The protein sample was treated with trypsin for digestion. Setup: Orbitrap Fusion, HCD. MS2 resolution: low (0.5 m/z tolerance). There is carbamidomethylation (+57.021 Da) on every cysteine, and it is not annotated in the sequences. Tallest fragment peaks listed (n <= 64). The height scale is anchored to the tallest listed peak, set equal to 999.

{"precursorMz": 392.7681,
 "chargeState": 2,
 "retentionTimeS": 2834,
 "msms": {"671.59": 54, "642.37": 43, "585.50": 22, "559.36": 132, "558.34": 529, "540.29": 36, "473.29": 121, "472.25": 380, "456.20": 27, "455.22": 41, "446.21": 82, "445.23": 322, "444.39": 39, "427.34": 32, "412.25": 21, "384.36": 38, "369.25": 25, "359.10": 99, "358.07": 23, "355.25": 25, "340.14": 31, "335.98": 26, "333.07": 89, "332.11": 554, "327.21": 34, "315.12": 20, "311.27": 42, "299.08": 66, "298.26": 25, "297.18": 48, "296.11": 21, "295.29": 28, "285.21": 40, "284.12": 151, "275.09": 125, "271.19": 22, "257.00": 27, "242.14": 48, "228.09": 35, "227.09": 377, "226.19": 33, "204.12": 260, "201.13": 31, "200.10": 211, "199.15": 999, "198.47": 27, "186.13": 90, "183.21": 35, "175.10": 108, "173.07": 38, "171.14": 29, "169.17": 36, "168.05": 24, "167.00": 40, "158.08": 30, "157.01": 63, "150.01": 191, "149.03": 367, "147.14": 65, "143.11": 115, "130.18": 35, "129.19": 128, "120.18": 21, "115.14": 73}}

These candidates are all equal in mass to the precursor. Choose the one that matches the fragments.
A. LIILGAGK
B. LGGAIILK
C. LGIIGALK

A, which is LIILGAGK.

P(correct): 99%
Peak assignments:
- 199.15: a2+
- 332.11: y4+
- 558.34: y6+
- 227.09: b2+
- 445.23: y5+
- 204.12: y2+
- 559.36: y6+ 13C
- 275.09: y3+
- 186.13: y2-H2O+
- 446.21: y5+ 13C
- 147.14: y1+
- 340.14: b3+
- 315.12: y4-NH3+